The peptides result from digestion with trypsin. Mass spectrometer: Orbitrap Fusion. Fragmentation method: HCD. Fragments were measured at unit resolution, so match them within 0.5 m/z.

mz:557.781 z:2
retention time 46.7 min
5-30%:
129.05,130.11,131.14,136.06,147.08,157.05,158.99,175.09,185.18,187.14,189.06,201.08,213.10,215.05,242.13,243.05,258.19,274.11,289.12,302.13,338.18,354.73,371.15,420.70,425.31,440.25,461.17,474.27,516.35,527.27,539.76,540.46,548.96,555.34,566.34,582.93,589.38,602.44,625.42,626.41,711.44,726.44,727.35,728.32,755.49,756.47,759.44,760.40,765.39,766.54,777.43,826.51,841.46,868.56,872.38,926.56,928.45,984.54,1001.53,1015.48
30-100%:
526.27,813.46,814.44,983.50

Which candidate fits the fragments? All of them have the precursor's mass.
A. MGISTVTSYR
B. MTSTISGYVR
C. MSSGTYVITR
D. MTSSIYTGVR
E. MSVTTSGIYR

A, peptide MGISTVTSYR.

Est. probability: 99%
Annotated peaks:
m/z 175.09: y1+
m/z 338.18: y2+
m/z 425.31: y3+
m/z 526.27: y4+
m/z 625.42: y5+
m/z 726.44: y6+
m/z 813.46: y7+
m/z 926.56: y8+
m/z 983.50: y9+
m/z 189.06: b2+
m/z 302.13: b3+
m/z 589.38: b6+
m/z 777.43: b8+
m/z 371.15: b4-H2O+
m/z 759.44: b8-H2O+
m/z 274.11: a3+
m/z 548.96: prec-H2O++
m/z 136.06: immonium Y
m/z 527.27: y4+ isotope
m/z 727.35: y6+ isotope
m/z 814.44: y7+ isotope
m/z 984.54: y9+ isotope